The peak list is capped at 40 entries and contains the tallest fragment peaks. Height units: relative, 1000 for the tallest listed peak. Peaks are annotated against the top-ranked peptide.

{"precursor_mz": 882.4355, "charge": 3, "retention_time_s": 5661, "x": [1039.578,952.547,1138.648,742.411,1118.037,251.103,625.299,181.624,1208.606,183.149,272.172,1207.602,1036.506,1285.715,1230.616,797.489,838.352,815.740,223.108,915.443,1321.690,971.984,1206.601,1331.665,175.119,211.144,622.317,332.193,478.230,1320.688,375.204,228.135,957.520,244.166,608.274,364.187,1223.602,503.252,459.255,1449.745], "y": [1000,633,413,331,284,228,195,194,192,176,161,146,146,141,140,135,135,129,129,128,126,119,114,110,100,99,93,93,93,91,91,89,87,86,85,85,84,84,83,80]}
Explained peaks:
244.17: y2
797.49: y8
957.52: y9
1230.62: y12
1331.67: y13
915.44: y17(2+)
971.98: y18(2+)
1036.51: y19(2+)
1118.04: y20(2+)
815.74: y22(3+)
Best hit: EAPIYELTSYFTGSEC[Carbamidomethyl]PSLAGKPK, probability 90%
Modifications: carbamidomethylation on C16 | Intensity explained: 20% | Cleavages seen: 10 of 23 | Taxon: Cricetulus griseus

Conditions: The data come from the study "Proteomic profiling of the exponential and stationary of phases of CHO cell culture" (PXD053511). Organism: Cricetulus griseus. Sample details: strain: CHO-K1GS (non-antibody producing); material: cell pellet; medium: CD FortiCHO with 4 mM L-glutamine; treatment: cycloheximide before harvest; dose: 100 µg/ml for 5 min; time: 96 h (exponential phase). Cleaved with trypsin. MS/MS on Orbitrap Eclipse, fragmentation by HCD.